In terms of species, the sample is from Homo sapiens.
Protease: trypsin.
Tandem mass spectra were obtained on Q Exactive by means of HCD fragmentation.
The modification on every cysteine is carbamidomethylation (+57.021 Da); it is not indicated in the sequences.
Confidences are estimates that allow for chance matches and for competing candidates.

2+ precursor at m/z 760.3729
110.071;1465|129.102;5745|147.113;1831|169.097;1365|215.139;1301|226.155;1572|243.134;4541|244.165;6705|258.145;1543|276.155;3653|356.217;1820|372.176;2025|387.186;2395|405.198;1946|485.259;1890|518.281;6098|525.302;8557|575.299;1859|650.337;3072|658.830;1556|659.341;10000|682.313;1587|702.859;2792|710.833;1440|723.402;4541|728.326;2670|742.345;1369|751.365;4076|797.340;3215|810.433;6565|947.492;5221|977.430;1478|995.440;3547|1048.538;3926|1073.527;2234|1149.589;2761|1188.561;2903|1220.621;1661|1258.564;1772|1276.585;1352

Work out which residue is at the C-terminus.
That is lysine (K).

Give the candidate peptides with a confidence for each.
DSPATTHSPTPPSPK (prob. 99%)

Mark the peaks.
147.11 y1, 244.17 y2, 525.30 y5, 723.40 y7, 810.43 y8, 947.49 y9, 1048.54 y10, 1149.59 y11, 575.30 y11^2, 1220.62 y12, 659.34 y13^2, 702.86 y14^2, 797.34 b8, 995.44 b10, 1276.59 b13, 129.10 y1-H2O, 226.16 y2-H2O, 650.34 y13-H2O^2, 977.43 b10-H2O, 1258.56 b13-H2O, 751.37 parent-H2O^2, 169.10 PA internal, 110.07 imm. H

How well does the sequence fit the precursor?
The deviation from the calculated m/z of 760.3730 is -0.1 ppm.